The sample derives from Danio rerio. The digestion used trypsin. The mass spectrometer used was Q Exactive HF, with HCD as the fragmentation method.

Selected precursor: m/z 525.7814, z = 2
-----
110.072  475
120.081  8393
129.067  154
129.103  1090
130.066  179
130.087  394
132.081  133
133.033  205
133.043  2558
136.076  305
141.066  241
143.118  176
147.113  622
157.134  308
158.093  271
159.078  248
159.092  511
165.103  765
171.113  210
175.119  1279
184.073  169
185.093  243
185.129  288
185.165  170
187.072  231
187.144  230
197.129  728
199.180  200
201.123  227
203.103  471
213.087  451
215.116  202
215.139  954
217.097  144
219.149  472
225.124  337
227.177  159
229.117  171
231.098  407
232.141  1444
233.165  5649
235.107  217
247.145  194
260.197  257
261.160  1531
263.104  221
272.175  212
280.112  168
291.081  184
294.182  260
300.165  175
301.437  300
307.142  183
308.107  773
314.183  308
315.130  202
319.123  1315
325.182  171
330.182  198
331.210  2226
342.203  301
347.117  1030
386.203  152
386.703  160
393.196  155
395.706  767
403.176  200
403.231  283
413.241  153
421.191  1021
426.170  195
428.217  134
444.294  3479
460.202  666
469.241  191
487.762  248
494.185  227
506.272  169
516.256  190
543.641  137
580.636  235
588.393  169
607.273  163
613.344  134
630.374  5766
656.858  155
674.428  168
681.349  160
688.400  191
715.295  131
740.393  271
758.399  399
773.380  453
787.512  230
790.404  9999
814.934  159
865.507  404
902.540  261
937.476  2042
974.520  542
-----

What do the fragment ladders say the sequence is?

Neutral mass 1049.548 Da (precursor m/z 525.7814, 2+).

y series, C-terminal residue first, counted from water plus a proton (19.018):
y1 175.119: +156.101 = R
y2 232.141: +57.022 = G
y3 331.210: +99.069 = V
y4 444.294: +113.084 = L/I
y5 630.374: +186.080 = W
y6 790.404: +160.030 = C(+57.02)
y7 937.476: +147.072 = F
Subtracting the last y ion from MH+: 113.08 = L/I

b series, N-terminal residue first, counted from a proton (1.007):
b2 261.160: +260.153 = a gap that could be F + L/I
b3 421.191: +160.031 = C(+57.02)
b4 607.273: +186.082 = W

Result: LFC[Carbamidomethyl]WIVGR, 1049.548 Da (calculated). These steps cannot tell L from I.

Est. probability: 0.99
Peak identities: 790.404 (y6), 120.081 (imm. F), 630.374 (y5), 233.165 (a2), 444.294 (y4), 133.043 (imm. C(cam)), 331.210 (y3), 937.476 (y7), 261.160 (b2), 232.141 (y2), 319.123 (int. C[Carbamidomethyl]W-CO), 175.119 (y1), 347.117 (int. C[Carbamidomethyl]W), 421.191 (b3), 308.107 (int. FC[Carbamidomethyl]), 395.706 (y6²⁺), 460.202 (int. C[Carbamidomethyl]WI), 159.092 (imm. W), 773.380 (y6-NH3), 314.183 (y3-NH3), 158.093 (y1-NH3), 494.185 (int. FC[Carbamidomethyl]W), 215.116 (y2-NH3), 403.176 (b3-H2O), 469.241 (y7²⁺), 280.112 (int. FC[Carbamidomethyl]-CO), 607.273 (b4), 393.196 (a3), 613.344 (y5-NH3)